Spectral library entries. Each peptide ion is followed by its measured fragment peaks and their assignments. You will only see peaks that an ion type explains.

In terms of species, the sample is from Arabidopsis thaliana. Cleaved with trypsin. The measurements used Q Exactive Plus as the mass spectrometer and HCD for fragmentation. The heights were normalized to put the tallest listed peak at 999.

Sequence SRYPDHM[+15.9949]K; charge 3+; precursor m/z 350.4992
[110.0718, 999] immonium H;[112.0874, 27] immonium R-NH3;[129.1026, 236] y1-H2O+;[130.0866, 94] y1-NH3+;[136.0760, 410] immonium Y;[147.1130, 84] y1+;
[184.1084, 139] y3-CH4SO++;[185.0921, 64] int. PD-CO;[213.0877, 57] int. PD;[216.1080, 32] y3++;[225.0993, 36] int. DH-CO;[227.1142, 400] b2-NH3+;
[230.1502, 108] y2-CH4SO+;[244.1409, 468] b2+;[253.0933, 178] int. DH;[285.1021, 27] int. HM[+15.9949];[290.1487, 28] y5-CH4SO++;[294.1489, 89] y2+;
[322.1490, 33] y5++;[329.1672, 73] p-CH4SO+++;[367.2099, 81] y3-CH4SO+;[369.6711, 43] b6-H2O++;[378.6747, 45] b6++;[379.2117, 123] a3+;
[390.1769, 28] b3-NH3+;[407.2047, 292] b3+;[431.2076, 38] y3+;[482.2370, 66] y4-CH4SO+;[579.2888, 33] y5-CH4SO+;[619.2849, 250] b5+
Conf.: good, 95%

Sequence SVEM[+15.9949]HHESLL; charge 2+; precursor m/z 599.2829
[102.0554, 69] immonium E;[110.0717, 136] immonium H;[114.0918, 48] y1-H2O+;[132.1023, 60] y1+;[159.1128, 999] a2+;[187.1078, 269] b2+;
[316.1516, 35] b3+;[336.1292, 29] int. HES-H2O;[354.1389, 32] int. HES;[433.6770, 79] b7++;[468.1862, 78] b8-H2O++;[477.1928, 93] b8++;
[551.2034, 31] int. EM[+15.9949]HH;[866.3444, 31] b7+;[889.3856, 33] b8-CH4SO+;[947.4574, 30] y8-CH4SO+
Conf.: good, 95%

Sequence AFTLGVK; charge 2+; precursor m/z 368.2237
[120.0813, 999] immonium F;[129.1026, 163] y1-H2O+;[130.0867, 102] y1-NH3+;[147.1131, 196] y1+;[157.0976, 13] int. GV;[171.1134, 11] int. LG;
[187.1445, 121] int. TL-CO;[191.1183, 392] a2+;[197.1293, 19] int. TL-H2O;[215.1396, 97] int. TL;[219.1133, 56] b2+;[221.1293, 21] int. FT-CO;
[231.1135, 16] int. FT-H2O;[246.1816, 51] y2+;[249.1234, 19] int. FT;[254.1497, 16] int. TLG-H2O;[272.1610, 207] int. TLG;[302.1510, 13] b3-H2O+;
[303.2032, 195] y3+;[371.2297, 25] int. TLGV;[416.2876, 92] y4+;[419.2306, 14] int. FTLG;[499.3244, 10] y5-H2O+;[517.3358, 210] y5+;
[646.3934, 34] y6-H2O+;[664.4042, 37] y6+
Conf.: firm, 99%

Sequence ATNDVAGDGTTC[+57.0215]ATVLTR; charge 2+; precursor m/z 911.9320
[145.0972, 128] a2+;[155.0815, 110] b2-H2O+;[173.0919, 338] b2+;[175.1192, 280] y1+;[216.0980, 99] int. TN;[230.0778, 377] int. ND;
[244.0917, 106] int. AGD;[276.1669, 186] y2+;[286.1404, 69] int. DVA;[287.1369, 86] b3+;[313.1129, 85] int. TND-H2O;[329.1453, 209] int. NDV;
[331.1248, 349] int. TND;[384.1523, 146] b4-H2O+;[389.2500, 277] y3+;[400.1824, 95] int. NDVA;[402.1607, 732] b4+;[483.2209, 103] b5-H2O+;
[484.2022, 120] b5-NH3+;[488.3187, 130] y4+;[501.2317, 94] b5+;[589.3636, 126] y5+;[660.3956, 111] y6+;[820.4319, 151] y7+;
[921.4744, 252] y8+;[1022.5259, 169] y9+;[1079.5449, 739] y10+;[1194.5687, 191] y11+;[1233.5818, 96] y12-H2O+;[1251.6002, 749] y12+;
[1322.6362, 999] y13+;[1421.6986, 87] y14+
Conf.: firm, 99%

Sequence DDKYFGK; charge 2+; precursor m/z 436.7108
[101.1073, 37] immonium K;[120.0808, 138] immonium F;[129.1021, 999] y1-H2O+;[130.0861, 240] y1-NH3+;[136.0754, 245] immonium Y;[147.1125, 181] y1+;
[186.1235, 112] y2-H2O+;[187.1075, 40] y2-NH3+;[203.0661, 66] a2+;[204.1339, 367] y2+;[231.0609, 39] b2+;[313.1708, 51] y5-NH3++;
[321.6835, 57] y5++;[341.1444, 40] b3-H2O+;[351.2018, 255] y3+;[379.1964, 77] y6++;[504.2066, 76] b4-H2O+;[514.2646, 240] y4+;
[522.2151, 60] b4+;[642.3610, 65] y5+
Conf.: firm, 99%